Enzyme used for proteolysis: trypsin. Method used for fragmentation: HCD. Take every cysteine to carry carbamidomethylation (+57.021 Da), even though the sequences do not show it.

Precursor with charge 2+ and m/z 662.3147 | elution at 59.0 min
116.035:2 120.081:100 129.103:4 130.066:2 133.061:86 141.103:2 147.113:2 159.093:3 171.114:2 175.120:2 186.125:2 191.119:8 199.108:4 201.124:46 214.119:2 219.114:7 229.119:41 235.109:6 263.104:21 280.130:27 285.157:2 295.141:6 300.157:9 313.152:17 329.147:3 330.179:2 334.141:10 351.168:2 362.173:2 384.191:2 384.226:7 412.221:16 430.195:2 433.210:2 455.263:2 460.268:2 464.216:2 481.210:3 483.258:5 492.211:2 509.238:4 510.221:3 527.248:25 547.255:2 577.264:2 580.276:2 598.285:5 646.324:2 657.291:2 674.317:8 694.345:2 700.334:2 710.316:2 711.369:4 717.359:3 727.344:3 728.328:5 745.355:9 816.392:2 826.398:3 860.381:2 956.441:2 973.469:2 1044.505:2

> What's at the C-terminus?
Asparagine (N).

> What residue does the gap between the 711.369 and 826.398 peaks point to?
The spacing comes out at 115.029. That corresponds to aspartate (D), residue mass 115.027.

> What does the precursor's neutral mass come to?
M = (m/z − 1.00728) × 2 = 1322.615 Da.

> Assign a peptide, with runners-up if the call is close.
#1 DLAPTNVDFAFN: very strong, 99%

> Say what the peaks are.
116.04 → y1-NH3
120.08 → immonium F
133.06 → y1
171.11 → internal PT-CO
186.13 → internal NV-CO
191.12 → internal FA-CO
199.11 → internal PT
201.12 → a2
214.12 → internal NV
219.11 → internal FA
229.12 → b2
263.10 → y2-NH3
280.13 → y2
295.14 → internal PTN-H2O
300.16 → b3
313.15 → internal PTN
329.15 → internal NVD
334.14 → y3-NH3
351.17 → y3
362.17 → internal VDF
384.19 → internal APTN
412.22 → internal PTNV
430.20 → internal TNVD
433.21 → internal VDFA
481.21 → y4-NH3
527.25 → internal PTNVD
674.32 → internal PTNVDF
694.35 → b7-NH3
711.37 → b7
826.40 → b8
956.44 → b9-NH3
973.47 → b9
1044.51 → b10

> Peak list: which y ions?
y1, y2 and y3.

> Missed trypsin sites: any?
None were missed.